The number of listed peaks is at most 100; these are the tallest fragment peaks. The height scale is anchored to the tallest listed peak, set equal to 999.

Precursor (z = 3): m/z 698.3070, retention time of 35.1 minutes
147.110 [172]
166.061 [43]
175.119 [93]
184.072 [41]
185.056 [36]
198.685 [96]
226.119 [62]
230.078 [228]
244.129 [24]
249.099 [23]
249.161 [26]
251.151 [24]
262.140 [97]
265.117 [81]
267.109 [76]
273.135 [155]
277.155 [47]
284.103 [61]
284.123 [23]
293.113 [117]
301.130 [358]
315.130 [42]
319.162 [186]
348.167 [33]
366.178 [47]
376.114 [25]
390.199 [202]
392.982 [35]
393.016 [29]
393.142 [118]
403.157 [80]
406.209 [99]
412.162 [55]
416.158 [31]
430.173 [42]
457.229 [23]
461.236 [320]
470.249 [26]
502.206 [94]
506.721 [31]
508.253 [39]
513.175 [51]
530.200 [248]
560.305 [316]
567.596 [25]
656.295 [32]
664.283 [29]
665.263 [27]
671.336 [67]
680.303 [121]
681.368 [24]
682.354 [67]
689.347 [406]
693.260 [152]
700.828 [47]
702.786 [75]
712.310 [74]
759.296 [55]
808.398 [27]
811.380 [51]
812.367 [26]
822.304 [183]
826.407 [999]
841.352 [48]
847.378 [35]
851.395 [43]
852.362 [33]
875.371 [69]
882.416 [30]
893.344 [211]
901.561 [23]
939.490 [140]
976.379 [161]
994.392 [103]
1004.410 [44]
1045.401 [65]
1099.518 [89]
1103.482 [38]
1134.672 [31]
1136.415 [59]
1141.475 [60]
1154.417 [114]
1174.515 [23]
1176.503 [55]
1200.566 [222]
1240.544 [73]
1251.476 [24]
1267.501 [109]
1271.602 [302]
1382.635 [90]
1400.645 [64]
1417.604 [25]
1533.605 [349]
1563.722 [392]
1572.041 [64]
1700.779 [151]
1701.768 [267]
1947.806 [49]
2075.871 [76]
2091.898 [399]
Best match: NDYHYEATC(cam)IHEVAAGDK (confidence 99%)
Elemental formula: C89H129N25O32S
Calculated monoisotopic mass: 2091.8956 Da
Error: +1.7 ppm
Matched intensity: 73%
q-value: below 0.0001
Residues whose order the peaks leave open: N1-D2
Matched peaks:
147.110 → y1
262.140 → y2
319.162 → y3
390.199 → y4
461.236 → y5
560.305 → y6
689.347 → y7
826.407 → y8
939.490 → y9
470.249 → y9²⁺
1099.518 → y10
1200.566 → y11
1271.602 → y12
1400.645 → y13
700.828 → y13²⁺
1563.722 → y14
1700.779 → y15
567.596 → y15³⁺
230.078 → b2
393.142 → b3
530.200 → b4
693.260 → b5
822.304 → b6
893.344 → b7
994.392 → b8
1154.417 → b9
1267.501 → b10
702.786 → b11²⁺
1533.605 → b12
852.362 → b14²⁺
244.129 → y2-H2O
671.336 → y7-H2O
808.398 → y8-H2O
1382.635 → y13-H2O
376.114 → b3-NH3
513.175 → b4-NH3
976.379 → b8-H2O
1136.415 → b9-H2O
502.206 → a4
249.099 → internal HE-H2O
251.151 → internal IH
265.117 → internal YE-CO
267.109 → internal HE
273.135 → internal YH-CO
293.113 → internal YE
301.130 → internal YH
315.130 → internal AAGD
348.167 → internal HEV-H2O
366.178 → internal HEV
412.162 → internal HYE-H2O
416.158 → internal DYH
430.173 → internal HYE

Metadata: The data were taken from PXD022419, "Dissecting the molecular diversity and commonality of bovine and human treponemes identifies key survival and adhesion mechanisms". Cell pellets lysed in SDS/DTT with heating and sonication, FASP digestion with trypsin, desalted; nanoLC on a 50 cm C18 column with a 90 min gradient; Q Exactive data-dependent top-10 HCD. Sample details: organism: Treponema phagedenis; material: cell pellet. Digestion was done with trypsin. Spectra were acquired on Q Exactive.